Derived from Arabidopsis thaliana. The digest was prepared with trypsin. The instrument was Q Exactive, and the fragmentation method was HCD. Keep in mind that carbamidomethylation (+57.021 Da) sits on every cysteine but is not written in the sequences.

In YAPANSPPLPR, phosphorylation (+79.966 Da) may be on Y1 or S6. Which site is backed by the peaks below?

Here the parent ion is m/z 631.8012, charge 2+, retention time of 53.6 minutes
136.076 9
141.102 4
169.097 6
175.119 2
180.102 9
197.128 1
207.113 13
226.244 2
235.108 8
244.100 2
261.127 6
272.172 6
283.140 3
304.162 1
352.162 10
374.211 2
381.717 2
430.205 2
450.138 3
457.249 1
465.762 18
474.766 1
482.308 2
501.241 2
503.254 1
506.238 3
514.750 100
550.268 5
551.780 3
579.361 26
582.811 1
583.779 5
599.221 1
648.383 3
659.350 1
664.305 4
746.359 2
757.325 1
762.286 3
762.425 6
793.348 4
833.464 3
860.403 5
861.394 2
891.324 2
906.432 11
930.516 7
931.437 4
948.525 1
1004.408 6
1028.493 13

Judged by b2 at 235.108, y9++ at 514.750 and y9 at 1028.493, the fit is to S6 and not to Y1. The answer is S6, corresponding to YAPANS(+79.97)PPLPR.

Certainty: high
Peaks accounted for:
* 175.119 = y1 +R
* 272.172 = y2 +P
* 482.308 = y4 +PL
* 579.361 = y5 +P
* 746.359 = y6 +S(+79.97)
* 860.403 = y7 +N
* 931.437 = y8 +A
* 1028.493 = y9 +P
* 514.750 = y9++
* 550.268 = y10++ +A
* 235.108 = b2 +YA
* 648.383 = y6-H3PO4
* 762.425 = y7-H3PO4
* 381.717 = y7-H3PO4++
* 833.464 = y8-H3PO4
* 930.516 = y9-H3PO4
* 465.762 = y9-H3PO4++
* 506.238 = y9-NH3++
* 207.113 = a2
* 304.162 = a3
* 582.811 = precursor-H3PO4++
* 141.102 = internal AP-CO
* 169.097 = internal AP
* 283.140 = internal PAN
* 450.138 = internal PANS(+79.97)
* 136.076 = imm. Y